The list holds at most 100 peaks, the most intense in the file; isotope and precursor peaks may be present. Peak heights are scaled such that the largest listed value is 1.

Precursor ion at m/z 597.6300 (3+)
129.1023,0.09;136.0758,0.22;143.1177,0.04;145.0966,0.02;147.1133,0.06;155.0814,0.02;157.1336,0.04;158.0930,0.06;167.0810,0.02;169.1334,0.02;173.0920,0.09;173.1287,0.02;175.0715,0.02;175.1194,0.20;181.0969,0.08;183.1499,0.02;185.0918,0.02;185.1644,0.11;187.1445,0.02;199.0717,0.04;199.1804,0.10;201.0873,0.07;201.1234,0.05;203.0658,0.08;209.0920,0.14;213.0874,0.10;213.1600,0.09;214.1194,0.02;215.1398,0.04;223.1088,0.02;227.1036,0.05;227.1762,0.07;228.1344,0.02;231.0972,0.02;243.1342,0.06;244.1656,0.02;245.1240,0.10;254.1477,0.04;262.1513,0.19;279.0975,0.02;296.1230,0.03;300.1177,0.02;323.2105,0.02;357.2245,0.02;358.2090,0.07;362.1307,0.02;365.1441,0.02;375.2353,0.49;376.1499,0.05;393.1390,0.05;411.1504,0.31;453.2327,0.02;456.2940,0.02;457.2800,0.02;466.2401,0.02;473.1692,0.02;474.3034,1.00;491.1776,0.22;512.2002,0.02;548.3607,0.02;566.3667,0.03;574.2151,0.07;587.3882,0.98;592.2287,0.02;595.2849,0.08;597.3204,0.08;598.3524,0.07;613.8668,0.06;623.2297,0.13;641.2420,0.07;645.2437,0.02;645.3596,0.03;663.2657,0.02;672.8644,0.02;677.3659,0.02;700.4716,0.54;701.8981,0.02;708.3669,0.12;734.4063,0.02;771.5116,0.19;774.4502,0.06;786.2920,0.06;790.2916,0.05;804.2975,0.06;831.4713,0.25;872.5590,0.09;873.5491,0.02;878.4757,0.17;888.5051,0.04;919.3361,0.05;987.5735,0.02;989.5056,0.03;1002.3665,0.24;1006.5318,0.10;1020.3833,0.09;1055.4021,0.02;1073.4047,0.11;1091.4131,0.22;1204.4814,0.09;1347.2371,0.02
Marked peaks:
ion	m/z
y1	175.12
y2	262.15
y3	375.24
y4	474.30
y5	587.39
y6	700.47
y7	771.51
y8	872.56
y9	987.57
b2	227.10
b6	641.24
b7	804.30
b8	919.34
b9	1020.38
b10	1091.41
y1-17	158.09
y2-17	245.12
y3-18	357.22
y3-17	358.21
y4-18	456.29
y4-17	457.28
y12-18(2+)	672.86
b2-18	209.09
b3-18	296.12
b4-18	411.15
b6-18	623.23
b7-18	786.29
b9-18	1002.37
b10-18	1073.40
TA-28 internal	145.10
TA-18 internal	155.08
PS-18 internal	167.08
TA internal	173.09
LS-28 internal	173.13
SD-28 internal	175.07
PS internal	185.09
LV-28 internal	185.16
LL-28 internal	199.18
LS internal	201.12
SD internal	203.07
DP internal	213.09
LV internal	213.16
LL internal	227.18
DY internal	279.10
PSD internal	300.12
PDY internal	376.15
DPDY internal	491.18
PSDPD internal	512.20
PDYDT internal	592.23
PDYDTA internal	663.27
Y immonium	136.08
Peptide candidates:
1) EPSDPDYDTALLVLSR	almost certain
PTMs: none
Chemical formula: C78H123N19O29
Calculated monoisotopic mass: 1789.8734 Da
Intensity explained: 75%
Cleavages seen: 11 of 15
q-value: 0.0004
Protein match: Uncharacterized protein (SMACR_06085, A0A8S8ZPP3)
Protein positions: 405-420
Taxon: Sordaria macrospora
Neutral mass: 1789.868 Da
Residues the ladder does not order: E1-P2, S3-D6

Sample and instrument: The specimen is from Sordaria macrospora. The study asks which proteins interact with the putative nucleoporin POM33 in Sordaria macrospora, and whether it anchors the STRIPAK complex. TagRFP-T pulldowns from a POM33-TagRFP-T complemented deletion strain were compared with a free TagRFP-T control strain, with three biological replicates in two independent experiments, followed by label-free quantification. Digestion was done with trypsin. MS used: Q Exactive HF. Where isotope peaks gave a fragment's charge, it was converted to its singly charged m/z.